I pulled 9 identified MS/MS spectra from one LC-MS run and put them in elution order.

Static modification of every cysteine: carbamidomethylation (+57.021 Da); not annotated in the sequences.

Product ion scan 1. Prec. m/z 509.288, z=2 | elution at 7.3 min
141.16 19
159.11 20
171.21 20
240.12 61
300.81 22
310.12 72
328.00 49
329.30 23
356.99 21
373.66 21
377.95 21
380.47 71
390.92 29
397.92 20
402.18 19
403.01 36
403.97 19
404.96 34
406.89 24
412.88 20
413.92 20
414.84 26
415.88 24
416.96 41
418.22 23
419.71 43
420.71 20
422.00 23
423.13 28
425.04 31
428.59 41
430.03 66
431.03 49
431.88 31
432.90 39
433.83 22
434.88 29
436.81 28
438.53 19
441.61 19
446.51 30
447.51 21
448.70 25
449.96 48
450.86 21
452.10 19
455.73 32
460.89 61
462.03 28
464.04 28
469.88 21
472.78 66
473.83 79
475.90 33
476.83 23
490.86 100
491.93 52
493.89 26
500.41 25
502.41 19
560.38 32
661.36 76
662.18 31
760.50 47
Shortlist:
1. ASVVTEQRK 99%
Marked peaks: 141.16 b2-H2O | 159.11 b2 | 240.12 b3-H2O | 473.83 y8²⁺ | 500.41 prec-H2O²⁺ | 560.38 y4 | 661.36 y5 | 662.18 y5+i | 760.50 y6

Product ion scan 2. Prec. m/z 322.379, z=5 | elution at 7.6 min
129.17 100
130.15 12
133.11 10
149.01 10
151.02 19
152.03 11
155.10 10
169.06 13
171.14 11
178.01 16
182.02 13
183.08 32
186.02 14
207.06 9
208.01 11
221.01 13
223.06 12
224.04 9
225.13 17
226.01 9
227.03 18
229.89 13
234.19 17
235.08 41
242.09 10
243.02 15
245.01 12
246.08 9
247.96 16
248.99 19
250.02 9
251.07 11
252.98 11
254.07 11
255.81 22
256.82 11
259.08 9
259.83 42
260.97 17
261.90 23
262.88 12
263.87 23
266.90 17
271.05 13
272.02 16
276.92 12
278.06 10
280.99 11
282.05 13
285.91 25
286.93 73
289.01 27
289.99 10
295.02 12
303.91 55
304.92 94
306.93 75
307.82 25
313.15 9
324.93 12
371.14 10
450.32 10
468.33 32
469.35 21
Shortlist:
1. GQVVCKPGSVKPHSK 90%
Marked peaks: 129.17 y1-H2O | 234.19 y2 | 371.14 y3 | 468.33 y4

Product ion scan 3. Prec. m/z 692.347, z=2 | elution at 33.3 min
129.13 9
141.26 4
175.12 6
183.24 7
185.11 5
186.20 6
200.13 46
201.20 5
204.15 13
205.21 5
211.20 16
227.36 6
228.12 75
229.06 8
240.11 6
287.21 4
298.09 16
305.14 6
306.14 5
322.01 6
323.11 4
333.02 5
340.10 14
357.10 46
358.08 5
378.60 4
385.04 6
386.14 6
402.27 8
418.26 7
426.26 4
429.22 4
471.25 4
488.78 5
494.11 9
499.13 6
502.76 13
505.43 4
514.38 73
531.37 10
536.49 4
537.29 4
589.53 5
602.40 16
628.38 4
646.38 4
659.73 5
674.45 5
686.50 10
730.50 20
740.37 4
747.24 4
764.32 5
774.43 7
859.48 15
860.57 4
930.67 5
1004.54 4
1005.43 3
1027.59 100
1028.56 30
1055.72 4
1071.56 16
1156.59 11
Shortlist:
1. NLEPAEQAEQVR 99%
Marked peaks: 175.12 y1 | 200.13 a2 | 211.20 b2-NH3 | 228.12 b2 | 340.10 b3-NH3 | 357.10 b3 | 358.08 b3+i | 402.27 y3 | 426.26 a4 | 514.38 y9²⁺ | 531.37 y4 | 602.40 y5 | 730.50 y6 | 764.32 b7-H2O | 859.48 y7 | 860.57 y7+i | 930.67 y8 | 1027.59 y9 | 1028.56 y9+i | 1156.59 y10

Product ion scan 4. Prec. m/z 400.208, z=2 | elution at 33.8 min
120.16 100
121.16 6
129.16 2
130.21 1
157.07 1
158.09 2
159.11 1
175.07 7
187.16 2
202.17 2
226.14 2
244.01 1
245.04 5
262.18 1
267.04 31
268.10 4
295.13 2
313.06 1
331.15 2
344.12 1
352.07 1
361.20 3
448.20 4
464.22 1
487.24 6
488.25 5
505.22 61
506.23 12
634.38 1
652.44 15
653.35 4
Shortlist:
1. FFGSVSR 99%
Marked peaks: 158.09 y1-NH3 | 175.07 y1 | 245.04 y2-NH3 | 267.04 a2 | 295.13 b2 | 361.20 y3 | 448.20 y4 | 487.24 y5-H2O | 505.22 y5 | 506.23 y5+i | 652.44 y6 | 653.35 y6+i

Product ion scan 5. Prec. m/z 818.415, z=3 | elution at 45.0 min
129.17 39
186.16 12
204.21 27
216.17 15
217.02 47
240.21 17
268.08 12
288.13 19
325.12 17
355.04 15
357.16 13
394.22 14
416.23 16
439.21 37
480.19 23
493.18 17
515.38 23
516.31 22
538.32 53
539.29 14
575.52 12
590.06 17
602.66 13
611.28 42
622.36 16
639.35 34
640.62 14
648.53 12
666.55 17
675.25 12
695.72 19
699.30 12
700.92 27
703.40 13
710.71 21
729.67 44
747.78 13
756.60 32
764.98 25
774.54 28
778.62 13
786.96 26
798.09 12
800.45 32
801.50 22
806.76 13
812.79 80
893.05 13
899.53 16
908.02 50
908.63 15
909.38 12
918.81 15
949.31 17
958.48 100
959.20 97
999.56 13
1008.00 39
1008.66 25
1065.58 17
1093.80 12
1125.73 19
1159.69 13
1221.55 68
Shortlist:
1. (pyro)-QGVGNVTGNDKLQAEGKAQELEGK 99%
Marked peaks: 129.17 y1-H2O | 186.16 y2-H2O | 204.21 y2 | 240.21 a3 | 268.08 b3 | 325.12 b4 | 439.21 b5 | 538.32 b6 | 539.29 b6+i | 622.36 b7-NH3 | 639.35 b7 | 700.92 y13²⁺ | 703.40 y6 | 710.71 y20³⁺ | 729.67 y21³⁺ | 747.78 b15²⁺ | 764.98 y14²⁺ | 774.54 y7 | 812.79 prec-H2O³⁺ | 908.02 y17²⁺ | 958.48 y18²⁺ | 1008.00 y19²⁺ | 1093.80 y21²⁺ | 1125.73 b22²⁺ | 1159.69 y11

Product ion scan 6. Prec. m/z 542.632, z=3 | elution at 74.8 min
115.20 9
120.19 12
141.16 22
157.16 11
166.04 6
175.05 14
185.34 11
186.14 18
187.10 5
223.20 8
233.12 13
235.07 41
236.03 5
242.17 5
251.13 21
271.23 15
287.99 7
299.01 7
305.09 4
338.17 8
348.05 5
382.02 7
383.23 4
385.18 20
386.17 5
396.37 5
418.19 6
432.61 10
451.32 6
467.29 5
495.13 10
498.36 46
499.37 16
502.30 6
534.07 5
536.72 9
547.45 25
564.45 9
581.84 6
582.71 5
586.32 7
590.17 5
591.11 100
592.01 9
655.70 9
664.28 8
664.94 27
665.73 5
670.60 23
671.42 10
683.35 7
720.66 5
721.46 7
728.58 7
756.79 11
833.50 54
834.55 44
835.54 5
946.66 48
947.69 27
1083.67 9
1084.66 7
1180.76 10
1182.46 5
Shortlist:
1. GGALFPHLYGDLPLR 99%
Marked peaks: 115.20 b2 | 120.19 immonium F | 157.16 y1-H2O | 175.05 y1 | 186.14 b3 | 271.23 y2-NH3 or a4 | 385.18 y3 | 386.17 y3+i | 498.36 y4 | 499.37 y4+i | 536.72 prec-H2O³⁺ | 581.84 y10-H2O²⁺ | 591.11 y10²⁺ | 664.28 y11²⁺ | 756.79 y13²⁺ | 833.50 y7 | 946.66 y8 | 947.69 y8+i | 1083.67 y9 | 1084.66 y9+i | 1180.76 y10

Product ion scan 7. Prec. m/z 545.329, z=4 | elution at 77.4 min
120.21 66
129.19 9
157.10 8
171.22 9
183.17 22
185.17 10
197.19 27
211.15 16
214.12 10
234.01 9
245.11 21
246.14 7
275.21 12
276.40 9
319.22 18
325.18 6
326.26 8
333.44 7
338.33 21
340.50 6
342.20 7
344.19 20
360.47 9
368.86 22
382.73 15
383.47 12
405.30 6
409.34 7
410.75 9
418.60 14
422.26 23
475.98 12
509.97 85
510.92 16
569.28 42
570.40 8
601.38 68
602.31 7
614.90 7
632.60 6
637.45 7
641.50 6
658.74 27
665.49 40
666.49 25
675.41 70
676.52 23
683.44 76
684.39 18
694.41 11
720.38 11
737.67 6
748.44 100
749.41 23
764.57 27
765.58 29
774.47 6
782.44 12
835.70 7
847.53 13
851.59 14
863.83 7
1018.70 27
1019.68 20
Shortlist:
1. GQRLPLVVSPLPFVPAGFKR 90%
Marked peaks: 120.21 immonium F | 157.10 y1-H2O | 325.18 b3-NH3 | 333.44 b6²⁺ | 338.33 y6²⁺ | 342.20 b3 | 382.73 b7²⁺ | 475.98 b9²⁺ | 509.97 y9²⁺ | 614.90 y11²⁺ | 637.45 a6 | 658.74 y12²⁺ | 665.49 b6 | 675.41 y6 | 676.52 y6+i | 764.57 b7 | 774.47 y7 | 835.70 a8 | 863.83 b8 | 1018.70 y9 | 1019.68 y9+i

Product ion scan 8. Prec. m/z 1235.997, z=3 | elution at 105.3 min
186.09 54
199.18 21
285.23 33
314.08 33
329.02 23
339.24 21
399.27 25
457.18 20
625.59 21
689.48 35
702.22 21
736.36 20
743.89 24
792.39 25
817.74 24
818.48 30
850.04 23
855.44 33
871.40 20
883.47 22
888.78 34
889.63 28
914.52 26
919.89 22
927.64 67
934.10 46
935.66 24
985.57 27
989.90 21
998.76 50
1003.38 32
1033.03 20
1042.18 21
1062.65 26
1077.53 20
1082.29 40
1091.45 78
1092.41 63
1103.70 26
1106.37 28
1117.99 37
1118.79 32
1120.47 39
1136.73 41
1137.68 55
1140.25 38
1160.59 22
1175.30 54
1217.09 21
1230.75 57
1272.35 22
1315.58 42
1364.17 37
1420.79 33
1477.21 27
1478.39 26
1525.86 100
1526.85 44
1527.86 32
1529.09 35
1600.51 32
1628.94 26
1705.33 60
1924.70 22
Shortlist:
1. ANIGPGDEIIVSTIEHHANIVPWQLLAQATGATIR 90%
Marked peaks: 186.09 b2 | 339.24 b4-NH3 | 689.48 y7 | 736.36 b8-H2O | 817.74 y8 | 871.40 y9-NH3 | 883.47 b17-H2O²⁺ | 888.78 y9 | 1062.65 b11-NH3 | 1082.29 b21-H2O²⁺ | 1091.45 b21²⁺ | 1117.99 y31³⁺ | 1136.73 y32³⁺ | 1364.17 y25²⁺ | 1477.21 y27²⁺ | 1525.86 y14 | 1526.85 y14+i | 1628.94 b16-H2O

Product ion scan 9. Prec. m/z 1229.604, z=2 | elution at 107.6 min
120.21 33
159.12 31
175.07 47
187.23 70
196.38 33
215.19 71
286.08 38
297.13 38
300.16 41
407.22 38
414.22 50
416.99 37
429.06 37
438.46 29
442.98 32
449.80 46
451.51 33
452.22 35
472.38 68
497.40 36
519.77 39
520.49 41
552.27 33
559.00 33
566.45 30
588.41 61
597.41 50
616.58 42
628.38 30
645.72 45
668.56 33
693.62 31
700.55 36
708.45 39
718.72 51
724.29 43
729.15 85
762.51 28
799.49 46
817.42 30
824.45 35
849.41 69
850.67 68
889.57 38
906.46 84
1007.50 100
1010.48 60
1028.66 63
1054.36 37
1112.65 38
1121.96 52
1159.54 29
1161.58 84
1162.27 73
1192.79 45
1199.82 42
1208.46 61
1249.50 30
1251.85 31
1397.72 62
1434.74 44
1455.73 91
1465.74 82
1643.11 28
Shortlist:
1. TLDATLNSFVFELTGSTEEIDR 90%
Marked peaks: 120.21 immonium F | 175.07 y1 | 187.23 a2 | 215.19 b2 | 762.51 y6 | 849.41 y7 | 906.46 y8 | 1007.50 y9 | 1249.50 y11

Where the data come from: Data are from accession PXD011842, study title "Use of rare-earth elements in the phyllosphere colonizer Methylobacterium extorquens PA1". Species sampled: Methylorubrum extorquens PA1. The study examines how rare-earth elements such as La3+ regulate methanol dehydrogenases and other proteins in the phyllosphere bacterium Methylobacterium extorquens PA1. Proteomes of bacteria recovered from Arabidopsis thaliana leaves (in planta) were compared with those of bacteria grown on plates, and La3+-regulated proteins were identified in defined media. Conditions of this sample: strain: PA1; material: bacterial cells. Digested with trypsin. The fragmentation method was HCD, and the measurements were made on Orbitrap Fusion. Fragments were measured at unit resolution, so match them within 0.5 m/z.